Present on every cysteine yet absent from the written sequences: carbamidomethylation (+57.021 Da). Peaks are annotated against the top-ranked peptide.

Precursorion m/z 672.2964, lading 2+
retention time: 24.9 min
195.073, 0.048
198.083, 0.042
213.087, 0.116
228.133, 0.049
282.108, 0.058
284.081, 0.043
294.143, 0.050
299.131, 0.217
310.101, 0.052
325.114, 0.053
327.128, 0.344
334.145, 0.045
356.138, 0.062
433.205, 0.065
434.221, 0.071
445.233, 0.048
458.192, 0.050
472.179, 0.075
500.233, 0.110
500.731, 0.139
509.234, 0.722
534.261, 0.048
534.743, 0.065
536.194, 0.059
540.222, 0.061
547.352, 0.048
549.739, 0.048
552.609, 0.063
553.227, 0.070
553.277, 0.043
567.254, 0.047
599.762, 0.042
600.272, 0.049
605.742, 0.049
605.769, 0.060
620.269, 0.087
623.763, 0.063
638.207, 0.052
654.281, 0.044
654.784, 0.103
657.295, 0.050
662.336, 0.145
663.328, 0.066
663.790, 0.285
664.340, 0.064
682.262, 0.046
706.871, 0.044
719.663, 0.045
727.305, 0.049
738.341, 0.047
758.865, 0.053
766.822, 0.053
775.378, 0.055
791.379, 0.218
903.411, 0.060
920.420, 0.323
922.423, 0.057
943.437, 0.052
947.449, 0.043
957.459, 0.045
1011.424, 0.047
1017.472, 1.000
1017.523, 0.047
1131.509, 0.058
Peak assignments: y(4) 434.22, y(6) 662.34, y(7) 791.38, y(8) 920.42, y(9) 1017.47, y(9)++ 509.23, y(10) 1131.51, b(2) 213.09, b(3) 327.13, b(5) 553.23, b(6) 682.26, b(9) 1011.42, y(9)-H2O++ 500.23, y(9)-NH3++ 500.73, b(2)-H2O 195.07, b(3)-NH3 310.10, b(5)-NH3 536.19, a(3) 299.13, precursor-NH3++ 663.79
Interpretation: [Delta:H(2)C(2)]-EGNPEEDLTADK
ID confidence: probable, 85%
Other contenders: none of these - unlikely, 15%
Backbone bonds with an ion: 7 of 11; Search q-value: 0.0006; Protein match: Macrophage-capping protein (CAPG, P40121); Residues: 232-243; Taxon: Homo sapiens

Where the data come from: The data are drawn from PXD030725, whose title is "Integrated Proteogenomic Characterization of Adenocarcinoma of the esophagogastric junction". In terms of species, the sample is from Homo sapiens. Enzymatic digestion was performed using trypsin. MS instrument: autoflex.